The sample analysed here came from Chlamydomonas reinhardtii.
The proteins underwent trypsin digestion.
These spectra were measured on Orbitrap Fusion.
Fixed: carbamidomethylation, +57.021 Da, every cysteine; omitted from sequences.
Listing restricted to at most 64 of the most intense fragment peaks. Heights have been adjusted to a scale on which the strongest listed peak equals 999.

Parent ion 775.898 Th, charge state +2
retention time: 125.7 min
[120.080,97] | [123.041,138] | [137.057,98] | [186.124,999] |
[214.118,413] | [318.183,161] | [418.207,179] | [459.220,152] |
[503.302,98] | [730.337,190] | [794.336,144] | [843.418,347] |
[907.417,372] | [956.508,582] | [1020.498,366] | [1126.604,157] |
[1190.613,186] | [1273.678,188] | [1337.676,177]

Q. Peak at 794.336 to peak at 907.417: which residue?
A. The gap equals 113.081 and corresponds to leucine or isoleucine (L/I), which has a residue mass of 113.084.

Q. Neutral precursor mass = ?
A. The value is 1549.781 Da, the product of (m/z − 1.00728) and 2.

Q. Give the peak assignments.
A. {"120.080": "imm. F", "186.124": "a2", "214.118": "b2", "318.183": "int(FGI)", "418.207": "b4", "730.337": "y6-CH4SO", "794.336": "y6", "843.418": "y7-CH4SO", "907.417": "y7", "956.508": "y8-CH4SO", "1020.498": "y8", "1126.604": "y10-CH4SO", "1190.613": "y10", "1273.678": "y11-CH4SO", "1337.676": "y11"}

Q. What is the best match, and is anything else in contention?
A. NVFGIIIDDEIM[Oxidation]R
ID confidence: 0.99